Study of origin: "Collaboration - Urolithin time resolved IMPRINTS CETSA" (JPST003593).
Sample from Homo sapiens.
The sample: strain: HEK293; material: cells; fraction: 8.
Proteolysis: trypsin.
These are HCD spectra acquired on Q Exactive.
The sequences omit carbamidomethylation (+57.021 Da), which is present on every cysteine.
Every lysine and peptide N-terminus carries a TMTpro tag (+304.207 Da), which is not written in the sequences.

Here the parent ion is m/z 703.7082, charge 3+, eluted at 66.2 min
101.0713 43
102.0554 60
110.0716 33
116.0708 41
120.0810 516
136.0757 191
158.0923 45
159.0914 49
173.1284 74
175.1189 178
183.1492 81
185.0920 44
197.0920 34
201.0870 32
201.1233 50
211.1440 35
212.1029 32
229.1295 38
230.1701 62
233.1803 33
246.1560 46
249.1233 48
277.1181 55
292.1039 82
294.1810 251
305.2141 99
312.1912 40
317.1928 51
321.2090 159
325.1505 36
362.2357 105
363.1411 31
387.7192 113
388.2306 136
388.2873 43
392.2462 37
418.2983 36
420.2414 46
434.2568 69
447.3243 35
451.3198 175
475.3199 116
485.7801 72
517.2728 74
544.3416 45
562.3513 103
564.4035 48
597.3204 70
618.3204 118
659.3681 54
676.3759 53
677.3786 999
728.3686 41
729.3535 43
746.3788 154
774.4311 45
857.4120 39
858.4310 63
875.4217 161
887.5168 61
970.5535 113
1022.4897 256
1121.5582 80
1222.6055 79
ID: GISDPLTVFEQTEAAAR
Posterior probability: 99%
Other candidates: nothing close
Elemental formula: C86[13C]7H150N22[15N]2O31
Error: -2.2 ppm
Cleavages seen: 16 of 16
Observed mass: 2108.103 Da
Residues the ladder does not order: none
Fragment assignments: 101.0713: Imm-Q, 102.0554: Imm-E, 120.0810: Imm-F, 158.0923: y1-NH3, 173.1284: int IS-CO, 175.1189: y1, 183.1492: int PL-CO, 201.0870: int EA, 201.1233: int IS, 211.1440: int PL, 229.1295: y2-NH3, 246.1560: y2, 249.1233: int FE-CO, 277.1181: int FE, 294.1810: int PLT-H2O, 305.2141: whole tag, 312.1912: int PLT, 317.1928: y3, 362.2357: b1, 388.2306: y4, 447.3243: a2, 475.3199: b2, 517.2728: y5, 544.3416: b3-H2O, 562.3513: b3, 618.3204: y6, 659.3681: b4-H2O, 677.3786: b4, 728.3686: y7-H2O, 729.3535: y7-NH3, 746.3788: y7, 774.4311: b5, 857.4120: y8-H2O, 875.4217: y8, 887.5168: b6, 970.5535: b7-H2O, 1022.4897: y9, 1121.5582: y10, 1222.6055: y11